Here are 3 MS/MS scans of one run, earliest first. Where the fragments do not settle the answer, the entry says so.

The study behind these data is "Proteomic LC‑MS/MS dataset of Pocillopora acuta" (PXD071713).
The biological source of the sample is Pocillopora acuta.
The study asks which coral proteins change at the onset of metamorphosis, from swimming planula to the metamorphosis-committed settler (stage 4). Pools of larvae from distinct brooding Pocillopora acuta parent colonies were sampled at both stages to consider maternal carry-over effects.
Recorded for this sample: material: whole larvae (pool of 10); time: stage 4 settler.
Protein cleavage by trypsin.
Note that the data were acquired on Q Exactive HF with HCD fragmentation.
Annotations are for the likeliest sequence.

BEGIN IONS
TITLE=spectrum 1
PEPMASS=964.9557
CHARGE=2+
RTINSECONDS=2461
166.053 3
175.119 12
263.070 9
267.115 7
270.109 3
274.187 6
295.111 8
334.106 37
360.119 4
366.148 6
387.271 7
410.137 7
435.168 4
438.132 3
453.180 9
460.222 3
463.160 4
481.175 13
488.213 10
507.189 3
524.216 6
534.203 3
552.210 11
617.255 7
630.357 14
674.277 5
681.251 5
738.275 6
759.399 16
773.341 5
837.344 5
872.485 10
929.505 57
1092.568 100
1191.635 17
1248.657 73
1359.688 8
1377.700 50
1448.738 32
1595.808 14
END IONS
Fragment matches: 175.119 = y1 +R; 274.187 = y2 +V; 387.271 = y3 +I; 630.357 = y5 +NE; 759.399 = y6 +E; 872.485 = y7 +L; 929.505 = y8 +G; 1092.568 = y9 +Y; 1191.635 = y10 +V; 1248.657 = y11 +G; 1377.700 = y12 +E; 1448.738 = y13 +A; 1595.808 = y14 +F; 334.106 = b3 +ADM[+15.9949]; 481.175 = b4 +F; 552.210 = b5 +A; 681.251 = b6 +E; 738.275 = b7 +G; 837.344 = b8 +V; 1359.688 = y12-H2O; 270.109 = b3-CH4SO; 463.160 = b4-H2O; 488.213 = b5-CH4SO; 534.203 = b5-H2O; 617.255 = b6-CH4SO; 674.277 = b7-CH4SO; 773.341 = b8-CH4SO; 453.180 = a4; 524.216 = a5; 263.070 = DM[+15.9949] internal; 267.115 = M[+15.9949]F-CO internal; 295.111 = M[+15.9949]F internal; 366.148 = M[+15.9949]FA internal; 410.137 = DM[+15.9949]F internal
ID: ADM[+15.9949]FAEGVYGLENEIVR
Estimated probability: 0.75
Neutral mass: 1927.897 Da

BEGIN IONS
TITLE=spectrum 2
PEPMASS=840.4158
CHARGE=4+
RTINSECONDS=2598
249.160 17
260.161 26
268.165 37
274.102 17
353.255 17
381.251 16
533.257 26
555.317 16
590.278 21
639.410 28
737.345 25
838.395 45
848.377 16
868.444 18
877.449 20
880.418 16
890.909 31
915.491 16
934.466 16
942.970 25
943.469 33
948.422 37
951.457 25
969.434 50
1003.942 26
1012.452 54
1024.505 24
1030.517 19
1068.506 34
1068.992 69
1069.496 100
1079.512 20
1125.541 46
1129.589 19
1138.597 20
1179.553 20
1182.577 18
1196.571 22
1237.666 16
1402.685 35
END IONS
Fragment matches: 590.278 = y5; 737.345 = y6 +F; 838.395 = y7 +T; 969.434 = y8 +M; 1068.506 = y9 +V; 1196.571 = y10 +Q; 877.449 = b15++; 942.970 = b16++ +M; 1024.505 = b17++ +Y; 868.444 = b15-H2O++; 943.469 = b16++ isotope
ID: KLYNTISNGKYPSWTMYIQVMTFDQAEK via the M+2 peak
Estimated probability: 0.90
Explained intensity: 28%
Cleavages seen: 9 of 27
Neutral mass: 3357.634 Da (M+2 peak)

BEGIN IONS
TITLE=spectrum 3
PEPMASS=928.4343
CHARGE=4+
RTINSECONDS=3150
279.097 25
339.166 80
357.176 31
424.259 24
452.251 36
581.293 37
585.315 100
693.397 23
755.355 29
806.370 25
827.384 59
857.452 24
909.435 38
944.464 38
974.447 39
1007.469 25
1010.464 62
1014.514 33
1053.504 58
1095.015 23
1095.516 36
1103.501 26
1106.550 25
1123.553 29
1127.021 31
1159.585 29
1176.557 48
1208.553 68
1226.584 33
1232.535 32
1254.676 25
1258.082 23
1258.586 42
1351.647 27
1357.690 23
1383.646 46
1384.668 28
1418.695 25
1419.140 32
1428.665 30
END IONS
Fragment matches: 585.315 = y5; 1254.676 = y11; 944.464 = y16++; 1053.504 = y18++ +SM; 1127.021 = y19++ +M[+15.9949]; 1208.553 = y20++ +Y; 1258.082 = y21++ +V; 357.176 = b3 +Q[+0.9840]IN; 1095.015 = y19-CH4SO++; 1176.557 = y20-CH4SO++; 339.166 = b3-H2O; 452.251 = b4-H2O; 581.293 = b5-H2O; 857.452 = b7-H2O; 1095.516 = y19-CH4SO++ isotope; 1258.586 = y21++ isotope
ID: Q[+0.9840]INLELYASYVYM[+15.9949]SMAYHFDRDDVALPGFHK
Estimated probability: 0.60
Could also be: QINLELYASYVYM[+15.9949]SMAYHFDRDDVALPGFHK via the M+1 peak (0.15)
Either deamidation, or the instrument picked a heavier isotope.
Neutral mass: 3709.708 Da